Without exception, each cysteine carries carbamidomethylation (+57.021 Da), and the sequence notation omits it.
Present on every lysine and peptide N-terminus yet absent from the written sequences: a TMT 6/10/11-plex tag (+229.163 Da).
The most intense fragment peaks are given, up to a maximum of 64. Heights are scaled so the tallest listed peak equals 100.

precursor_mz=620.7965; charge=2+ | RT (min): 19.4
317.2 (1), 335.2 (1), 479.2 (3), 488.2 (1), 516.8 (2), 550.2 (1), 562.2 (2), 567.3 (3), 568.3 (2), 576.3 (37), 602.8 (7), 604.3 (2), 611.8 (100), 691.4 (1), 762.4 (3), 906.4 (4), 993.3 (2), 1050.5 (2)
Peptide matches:
1) SASESAGSSGTA (confidence 99%)
Share of listed intensity explained: 86%
Bonds covered: 5 of 11
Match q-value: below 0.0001
Protein match: Receptor expression-enhancing protein 1 (Reep1, Q8BGH4)
Protein positions: 190-201
Organism: Mus musculus
Neutral mass: 1239.578 Da
Marked peaks: [(611.8, "precursor-H2O++"), (576.3, "a4+"), (762.4, "b6+"), (479.2, "y6+"), (604.3, "b4+"), (1050.5, "b10+"), (691.4, "b5+"), (335.2, "y4+"), (550.2, "y7+")]

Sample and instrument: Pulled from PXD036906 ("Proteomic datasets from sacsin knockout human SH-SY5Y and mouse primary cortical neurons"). The analysed material came from Mus musculus. The protease here was trypsin. Peptides were fragmented with CID. MS2 resolution: low (0.5 m/z tolerance).